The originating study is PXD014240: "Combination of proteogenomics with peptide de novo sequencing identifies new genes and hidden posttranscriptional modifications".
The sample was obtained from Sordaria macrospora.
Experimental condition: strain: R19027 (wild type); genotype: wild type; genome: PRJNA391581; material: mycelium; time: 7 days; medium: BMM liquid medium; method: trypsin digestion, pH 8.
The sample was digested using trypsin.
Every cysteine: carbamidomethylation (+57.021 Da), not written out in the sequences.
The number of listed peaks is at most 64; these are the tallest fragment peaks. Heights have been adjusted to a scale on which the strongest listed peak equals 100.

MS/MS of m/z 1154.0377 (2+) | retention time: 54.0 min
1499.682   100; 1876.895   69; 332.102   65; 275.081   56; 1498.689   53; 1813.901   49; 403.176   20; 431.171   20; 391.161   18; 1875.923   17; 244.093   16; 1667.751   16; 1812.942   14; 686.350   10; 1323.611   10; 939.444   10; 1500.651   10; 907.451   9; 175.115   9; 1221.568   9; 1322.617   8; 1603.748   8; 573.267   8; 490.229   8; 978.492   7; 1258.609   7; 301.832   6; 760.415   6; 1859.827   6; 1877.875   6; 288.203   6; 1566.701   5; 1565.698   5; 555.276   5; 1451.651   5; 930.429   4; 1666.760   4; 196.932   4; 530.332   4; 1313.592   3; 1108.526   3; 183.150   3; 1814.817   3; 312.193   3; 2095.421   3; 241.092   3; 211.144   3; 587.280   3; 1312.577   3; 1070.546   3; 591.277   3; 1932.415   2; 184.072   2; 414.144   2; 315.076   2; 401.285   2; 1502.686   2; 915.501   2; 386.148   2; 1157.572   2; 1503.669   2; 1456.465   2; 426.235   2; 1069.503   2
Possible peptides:
#1 NCGVPLTNETNEAM[Oxidation]TEEIIR 99%
Calculated monoisotopic mass: 2306.0519 Da; Share of listed intensity explained: 44%; Bond coverage: 14 of 19; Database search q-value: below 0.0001; Source protein: CENP-V/GFA domain-containing protein (SMACR_01804, A0A8S9A3H4); Location: 241-260; Taxon: Sordaria macrospora; Neutral mass: 2306.061 Da; Stretches of unproven order: N1-C2, P5-L6, N11-E12, T15-E16, I19-R20
Marked peaks: {"288.203": "y2 +IR", "401.285": "y3 +I", "530.332": "y4 +E", "760.415": "y6 +TE", "907.451": "y7 +M[Oxidation]", "978.492": "y8 +A", "1221.568": "y10 +NE", "1322.617": "y11 +T", "1451.651": "y12 +E", "1565.698": "y13 +N", "1666.760": "y14 +T", "1876.895": "y16 +PL", "275.081": "b2 +NC", "332.102": "b3 +G", "431.171": "b4 +V", "1157.572": "y10-CH4SO", "930.429": "y16-NH3^2", "315.076": "b3-NH3", "414.144": "b4-NH3", "403.176": "a4", "312.193": "int(PLT)", "426.235": "int(PLTN)", "555.276": "int(PLTNE)", "1323.611": "y11 13C", "1566.701": "y13 13C"}